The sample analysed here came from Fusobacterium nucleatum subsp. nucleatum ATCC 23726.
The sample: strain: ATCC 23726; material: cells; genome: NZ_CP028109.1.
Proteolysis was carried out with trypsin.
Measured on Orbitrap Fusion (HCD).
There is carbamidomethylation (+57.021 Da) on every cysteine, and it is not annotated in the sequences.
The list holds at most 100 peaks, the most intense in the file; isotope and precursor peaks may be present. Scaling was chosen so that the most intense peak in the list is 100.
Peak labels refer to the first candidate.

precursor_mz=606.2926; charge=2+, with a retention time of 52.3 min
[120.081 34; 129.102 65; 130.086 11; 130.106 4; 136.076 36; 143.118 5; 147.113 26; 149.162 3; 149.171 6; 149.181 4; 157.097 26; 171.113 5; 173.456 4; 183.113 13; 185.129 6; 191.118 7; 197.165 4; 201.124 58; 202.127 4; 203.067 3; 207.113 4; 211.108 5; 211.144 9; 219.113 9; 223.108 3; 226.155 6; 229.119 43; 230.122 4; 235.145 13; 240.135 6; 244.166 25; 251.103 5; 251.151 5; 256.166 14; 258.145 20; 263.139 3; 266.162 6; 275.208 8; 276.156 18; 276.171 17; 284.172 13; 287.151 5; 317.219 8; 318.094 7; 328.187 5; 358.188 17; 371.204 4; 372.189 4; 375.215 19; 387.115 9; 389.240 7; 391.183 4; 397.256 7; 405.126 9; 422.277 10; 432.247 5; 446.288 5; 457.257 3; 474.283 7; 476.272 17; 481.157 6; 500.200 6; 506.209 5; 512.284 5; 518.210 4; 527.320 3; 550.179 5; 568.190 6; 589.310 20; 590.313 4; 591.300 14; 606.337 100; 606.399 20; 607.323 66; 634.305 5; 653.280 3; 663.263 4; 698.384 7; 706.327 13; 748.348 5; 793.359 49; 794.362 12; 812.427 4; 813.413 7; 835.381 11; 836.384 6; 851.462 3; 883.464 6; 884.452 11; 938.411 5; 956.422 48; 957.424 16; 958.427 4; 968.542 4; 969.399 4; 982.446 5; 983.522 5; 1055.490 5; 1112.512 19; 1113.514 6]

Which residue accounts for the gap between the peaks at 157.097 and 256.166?
A gap of 99.069 fits valine (V), residue mass 99.068.

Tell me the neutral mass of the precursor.
Mass (neutral) 1210.571 Da, computed as (m/z − 1.00728) × 2.

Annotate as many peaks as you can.
y1 (147.113), y2 (276.156), y3 (389.240), y4 (476.272), y5 (591.300), y6 (706.327), y7 (793.359), y8 (956.422), y9 (1055.490), y10 (1112.512), b2 (157.097), b3 (256.166), y1-NH3 (130.086), y2-H2O (258.145), y5-H2O 2+ (287.151), y8-H2O (938.411), a2 (129.102), int SDD (318.094), int SDDS (405.126), int YSDD (481.157), immonium Y (136.076), a2 iso1 (130.106), y7 iso1 (794.362), y8 iso1 (957.424), y8 iso2 (958.427), y10 iso1 (1113.514)

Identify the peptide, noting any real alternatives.
VGVYSDDSIEK (confident)

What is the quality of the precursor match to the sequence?
-0.9 ppm, based on a calculated m/z of 606.2932.

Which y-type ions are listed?
y1, y2, y3, y4, y5, y6, y7, y8, y9 and y10.

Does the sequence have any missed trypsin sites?
Zero.